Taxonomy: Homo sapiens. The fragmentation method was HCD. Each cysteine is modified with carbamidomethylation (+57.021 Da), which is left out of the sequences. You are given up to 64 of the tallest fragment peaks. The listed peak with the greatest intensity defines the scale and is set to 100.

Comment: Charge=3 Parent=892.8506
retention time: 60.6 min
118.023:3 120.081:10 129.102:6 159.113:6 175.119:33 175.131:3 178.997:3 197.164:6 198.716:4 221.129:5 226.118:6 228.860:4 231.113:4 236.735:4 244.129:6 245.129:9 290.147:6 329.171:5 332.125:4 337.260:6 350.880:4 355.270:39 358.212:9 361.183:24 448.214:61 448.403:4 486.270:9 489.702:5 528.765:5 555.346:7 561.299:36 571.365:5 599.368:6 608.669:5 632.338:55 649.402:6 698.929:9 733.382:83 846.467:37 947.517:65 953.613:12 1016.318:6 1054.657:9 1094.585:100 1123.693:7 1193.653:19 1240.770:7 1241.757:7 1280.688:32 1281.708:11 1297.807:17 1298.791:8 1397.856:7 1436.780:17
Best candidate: KLIPFIQLTSVGVSVFTLTALSADR [high]
Modified residues: none
Molecular formula: C124H206N30O35
Monoisotopic mass: 2675.5262 Da
Share of listed intensity explained: 84%
Cleavages seen: 17 of 24
Residues the ladder does not order: K1-I3, P4-L8, S10-V11
Fragment assignments: 1094.59 (y10), 733.38 (y7), 947.52 (y9), 448.21 (y4), 632.34 (y6), 355.27 (b3), 846.47 (y8), 561.30 (y5), 175.12 (y1), 1280.69 (y12), 361.18 (y3), 1193.65 (y11), 1297.81 (b12), 1436.78 (y14), 953.61 (b8), 120.08 (Imm-F), 486.27 (int. PFIQ), 1054.66 (b9), 358.21 (int. IPF), 245.13 (int. PF), 698.93 (b13 2+), 1123.69 (b10-H2O), 1240.77 (b11), 290.15 (y2), 649.40 (b12 2+), 244.13 (int. SVG), 337.26 (b3-H2O), 226.12 (int. SVG-H2O)